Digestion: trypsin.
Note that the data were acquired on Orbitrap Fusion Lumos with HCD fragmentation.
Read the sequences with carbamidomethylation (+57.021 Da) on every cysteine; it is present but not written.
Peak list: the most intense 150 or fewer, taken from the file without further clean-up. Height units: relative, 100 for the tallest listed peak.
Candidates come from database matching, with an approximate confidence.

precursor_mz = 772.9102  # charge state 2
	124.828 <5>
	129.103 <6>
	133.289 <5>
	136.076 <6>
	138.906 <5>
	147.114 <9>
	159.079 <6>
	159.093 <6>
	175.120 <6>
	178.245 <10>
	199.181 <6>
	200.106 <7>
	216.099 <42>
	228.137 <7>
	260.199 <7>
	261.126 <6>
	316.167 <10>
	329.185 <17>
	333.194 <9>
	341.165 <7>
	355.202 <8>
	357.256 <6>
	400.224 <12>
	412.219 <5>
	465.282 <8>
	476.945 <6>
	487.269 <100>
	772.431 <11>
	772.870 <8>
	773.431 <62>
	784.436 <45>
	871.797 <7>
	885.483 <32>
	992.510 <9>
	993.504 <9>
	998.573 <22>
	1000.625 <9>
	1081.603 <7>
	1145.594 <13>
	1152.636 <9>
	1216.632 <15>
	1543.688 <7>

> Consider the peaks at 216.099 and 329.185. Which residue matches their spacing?
Delta = 113.086; match: leucine or isoleucine (L/I) (residue mass 113.084).

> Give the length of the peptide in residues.
14 residues long.

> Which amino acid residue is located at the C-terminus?
Lysine, symbol K.

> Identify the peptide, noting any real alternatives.
  TNLAM[Oxidation]LTPTVPGWK (prob. 99%)

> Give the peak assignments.
y_1-H2O 129.103 | y_1 147.114 | immonium W 159.093 | b_2 216.099 | internal-NL 228.137 | internal-M[Oxidation]L 261.126 | y_2-NH3 316.167 | b_3 329.185 | y_2 333.194 | internal-PGW 341.165 | internal-TVPG 355.202 | b_4 400.224 | y_4 487.269 | y_7 784.436 | y_8 885.483 | y_9 998.573 | y_10 1145.594 | y_11 1216.632

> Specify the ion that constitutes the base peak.
mz=487.269; ion=y_4; description=the last 4 residues (PGWK), charge 1+

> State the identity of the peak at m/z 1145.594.
The signal at m/z 1145.594 is annotated y_10: the last 10 residues (MLTPTVPGWK), charge 1+.

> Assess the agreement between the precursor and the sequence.
Calculated m/z: 772.9107; error: -0.6 ppm.

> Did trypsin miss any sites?
No missed sites.